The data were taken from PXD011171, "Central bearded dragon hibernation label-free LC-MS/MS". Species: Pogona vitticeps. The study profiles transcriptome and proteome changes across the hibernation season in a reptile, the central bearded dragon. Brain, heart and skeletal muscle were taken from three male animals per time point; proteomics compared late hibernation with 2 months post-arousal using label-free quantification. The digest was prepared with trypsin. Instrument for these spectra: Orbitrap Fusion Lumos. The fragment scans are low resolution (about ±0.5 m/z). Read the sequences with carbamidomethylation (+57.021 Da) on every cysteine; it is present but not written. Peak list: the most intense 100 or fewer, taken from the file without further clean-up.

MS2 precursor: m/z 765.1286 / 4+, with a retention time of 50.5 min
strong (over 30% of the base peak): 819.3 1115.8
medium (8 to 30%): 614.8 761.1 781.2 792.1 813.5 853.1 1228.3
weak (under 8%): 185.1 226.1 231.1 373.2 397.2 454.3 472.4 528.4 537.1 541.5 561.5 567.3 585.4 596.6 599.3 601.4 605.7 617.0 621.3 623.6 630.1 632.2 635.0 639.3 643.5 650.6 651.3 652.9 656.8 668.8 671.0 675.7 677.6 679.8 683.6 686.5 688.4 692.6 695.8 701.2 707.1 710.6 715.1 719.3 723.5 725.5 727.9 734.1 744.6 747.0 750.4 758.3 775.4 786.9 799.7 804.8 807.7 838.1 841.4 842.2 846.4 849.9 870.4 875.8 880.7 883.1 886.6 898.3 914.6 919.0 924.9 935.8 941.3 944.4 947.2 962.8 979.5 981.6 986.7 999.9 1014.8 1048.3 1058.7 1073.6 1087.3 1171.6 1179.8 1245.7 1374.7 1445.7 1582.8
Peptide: IATESTPQGGSAYIVHAEGDEWGTKVTPR
Chance of being right: 99%
Mods: none
Elemental formula: C133H205N37O46
Theoretical neutral mass: 3056.4839 Da
Precursor mass error: +0.4 ppm
Intensity explained: 46%
Bonds covered: 13 of 28
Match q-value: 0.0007
From protein: Malonate--CoA ligase ACSF3, mitochondrial isoform X1 (ACSF3, A0A6J0T959)
Protein positions: 399-427
Order taken from the database: I1-A2, T3-S5, P7-Q8, S11-A12, Y13-I14, E18-D20, W22-V26, T27-R29
Peak assignments:
mz,ion
185.1,b2
373.2,y3
397.2,b4-H2O
454.3,y4-H2O
781.2,y22-NH3^3 or y22-H2O^3
792.1,y14^2
813.5,y23-NH3^3 or y23-H2O^3
819.3,y23^3
841.4,y15^2
853.1,y24^3
944.4,y8
979.5,y17^2
1058.7,y19^2
1073.6,y9
1115.8,y21^2
1228.3,y23^2
1374.7,y12
1445.7,y13
1582.8,y14